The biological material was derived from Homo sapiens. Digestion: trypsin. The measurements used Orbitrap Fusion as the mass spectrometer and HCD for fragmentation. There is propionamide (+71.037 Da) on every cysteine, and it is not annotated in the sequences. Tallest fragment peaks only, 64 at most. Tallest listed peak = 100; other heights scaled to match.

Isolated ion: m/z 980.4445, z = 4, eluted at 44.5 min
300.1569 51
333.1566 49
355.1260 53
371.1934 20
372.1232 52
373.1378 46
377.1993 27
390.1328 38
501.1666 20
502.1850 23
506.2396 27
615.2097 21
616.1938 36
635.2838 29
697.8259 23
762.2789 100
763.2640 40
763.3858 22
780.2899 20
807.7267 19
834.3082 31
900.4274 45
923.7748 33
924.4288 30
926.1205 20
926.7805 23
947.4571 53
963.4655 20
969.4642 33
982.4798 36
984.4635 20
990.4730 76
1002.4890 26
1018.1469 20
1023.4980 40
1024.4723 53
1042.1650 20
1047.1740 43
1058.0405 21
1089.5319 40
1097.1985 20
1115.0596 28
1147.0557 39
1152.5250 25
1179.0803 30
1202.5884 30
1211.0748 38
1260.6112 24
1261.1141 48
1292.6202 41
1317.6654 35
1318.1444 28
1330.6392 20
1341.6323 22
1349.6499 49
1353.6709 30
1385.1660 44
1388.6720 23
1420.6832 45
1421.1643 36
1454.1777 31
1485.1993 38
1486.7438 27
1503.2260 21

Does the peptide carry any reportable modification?
Yes. Present: oxidation on M27.

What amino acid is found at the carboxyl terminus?
Arginine [R].

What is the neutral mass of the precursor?
The neutral mass is 3917.749 Da, from (m/z − 1.00728) × 4.

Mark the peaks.
y3 +MAR	377.20
y4 +E	506.24
y5 +E	635.28
y6 +K	763.39
y8 +NM(ox)	1024.47
y9 +Q	1152.53
y11++ +EI	697.83
y16++	982.48
y18++ +TI	1089.53
y19++ +D	1147.06
y20++ +Q	1211.07
y20+++	807.73
y21++ +Y	1292.62
y22++ +N	1349.65
y23++ +A	1385.17
y23+++	923.77
y24++ +A	1420.68
y24+++	947.46
y25++ +E	1485.20
y25+++	990.47
y26+++ +V	1023.50
y27+++ +A	1047.17
b3 +EME	390.13
b6 +ENF	780.29
y19-CH4SO++	1115.06
y20-CH4SO++	1179.08
y20-NH3++	1202.59
y24-CH4SO++	1388.67
b3-H2O	372.12
b4-H2O	501.17
b5-H2O	615.21
b5-NH3	616.19
b6-H2O	762.28
b6-NH3	763.26
b7-NH3	834.31
int(AVE)	300.16
int(NFA)	333.16
int(EEN-H2O)	355.13
int(EIQ)	371.19
int(EEN)	373.14

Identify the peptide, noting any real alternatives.
EMEENFAVEAANYQDTIGRLQDEIQNM(ox)KEEMAR, 90%

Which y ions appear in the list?
y3, y4, y5, y6, y8, y9, y11, y16, y18, y19, y20, y21, y22, y23, y24, y25, y26 and y27.

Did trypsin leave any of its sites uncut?
Yes; the enzyme missed 2, after R19 and K28.

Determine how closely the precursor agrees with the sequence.
The error is -0.4 ppm relative to the theoretical m/z of 980.4449.